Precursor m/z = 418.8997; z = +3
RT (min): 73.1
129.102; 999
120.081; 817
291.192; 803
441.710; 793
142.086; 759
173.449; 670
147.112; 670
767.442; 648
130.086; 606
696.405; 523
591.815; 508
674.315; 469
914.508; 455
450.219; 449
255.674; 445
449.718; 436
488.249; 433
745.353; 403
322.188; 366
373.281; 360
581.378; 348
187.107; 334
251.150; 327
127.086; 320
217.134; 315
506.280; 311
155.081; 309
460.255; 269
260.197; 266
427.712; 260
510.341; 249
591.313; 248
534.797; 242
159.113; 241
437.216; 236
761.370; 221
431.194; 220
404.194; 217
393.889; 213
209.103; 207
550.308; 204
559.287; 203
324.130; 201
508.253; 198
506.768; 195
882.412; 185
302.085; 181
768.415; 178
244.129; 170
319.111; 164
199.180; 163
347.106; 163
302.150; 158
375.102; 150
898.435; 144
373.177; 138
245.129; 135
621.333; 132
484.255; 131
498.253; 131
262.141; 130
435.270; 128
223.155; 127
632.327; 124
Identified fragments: {"immonium F": 120.081, "internal-GP-CO": 127.086, "y1-H2O": 129.102, "y1-NH3": 130.086, "y1": 147.112, "internal-GP": 155.081, "a1": 159.113, "internal-AH": 209.103, "internal-PF-CO": 217.134, "internal-HL-CO": 223.155, "b2": 244.129, "internal-PF": 245.129, "internal-HL": 251.150, "y4²⁺": 255.674, "y2": 260.197, "y5²⁺": 291.192, "internal-GPF": 302.150, "internal-AHL": 322.188, "internal-DAH": 324.130, "b7²⁺": 373.177, "y3": 373.281, "internal-PFAD": 431.194, "internal-AHLL": 435.270, "internal-DAHL": 437.216, "b8²⁺": 441.710, "a4": 460.255, "b4": 488.249, "b9²⁺": 498.253, "y9²⁺": 506.280, "y4": 510.341, "y10²⁺": 534.797, "b5": 559.287, "y5": 581.378, "b6": 674.315, "y6": 696.405, "b7": 745.353, "y7": 767.442, "b8": 882.412, "y8": 914.508}
Likeliest peptide: K[+58.0055]GPFADAHLLK 0.75
Measured neutral mass: 1253.677 Da

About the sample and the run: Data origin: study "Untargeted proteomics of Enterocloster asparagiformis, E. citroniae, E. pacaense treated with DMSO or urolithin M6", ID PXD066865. Recorded for this sample: material: cell lysate; treatment: vehicle (DMSO); time: 4 h. Protease: trypsin. The mass spectrometer was Orbitrap Fusion.